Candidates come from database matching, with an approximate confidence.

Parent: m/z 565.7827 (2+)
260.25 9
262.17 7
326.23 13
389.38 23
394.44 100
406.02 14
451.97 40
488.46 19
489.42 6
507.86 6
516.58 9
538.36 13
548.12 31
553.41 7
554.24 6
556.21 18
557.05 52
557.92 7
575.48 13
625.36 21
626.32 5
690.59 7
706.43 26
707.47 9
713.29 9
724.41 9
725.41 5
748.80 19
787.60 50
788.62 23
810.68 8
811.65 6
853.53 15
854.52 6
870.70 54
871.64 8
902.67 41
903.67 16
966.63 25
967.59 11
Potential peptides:
* EVDPDSVEIK (99%)
Mods: none; Monoisotopic mass: 1129.5503 Da; Mass error: +0.5 ppm; Bonds covered: 7 of 9; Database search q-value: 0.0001; Protein: Enoyl reductase (ER) domain-containing protein (SELMODRAFT_187673, D8TEG6); Residues: 31-40; Measured neutral mass: 1129.551 Da; Residues whose order the peaks leave open: E1-V2, I9-K10
Fragment ions: y2 = 260.25, b3-H2O = 326.23, y3 = 389.38, y7(2+) = 394.44, y8(2+) = 451.97, y4 = 488.46, y4 isotope = 489.42, b5-H2O = 538.36, b5 = 556.21, p-H2O(2+) = 557.05, y5 = 575.48, b6-H2O = 625.36, b6-H2O isotope = 626.32, y6 = 690.59, b7-H2O = 724.41, b7-H2O isotope = 725.41, y7 = 787.60, y7 isotope = 788.62, b8-H2O = 853.53, b8-H2O isotope = 854.52, y8 = 902.67, y8 isotope = 903.67, b9-H2O = 966.63, b9-H2O isotope = 967.59

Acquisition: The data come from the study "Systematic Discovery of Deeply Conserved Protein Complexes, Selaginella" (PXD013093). Sample organism: Selaginella moellendorffii. Sample details: run type: fraction series; material: green tissue; extract: native protein extract, size exclusion chromatography; fraction: SEC fraction 20. Proteins were digested with trypsin. MS/MS acquired on Orbitrap Fusion Lumos. Fragment m/z values are accurate only to about 0.5.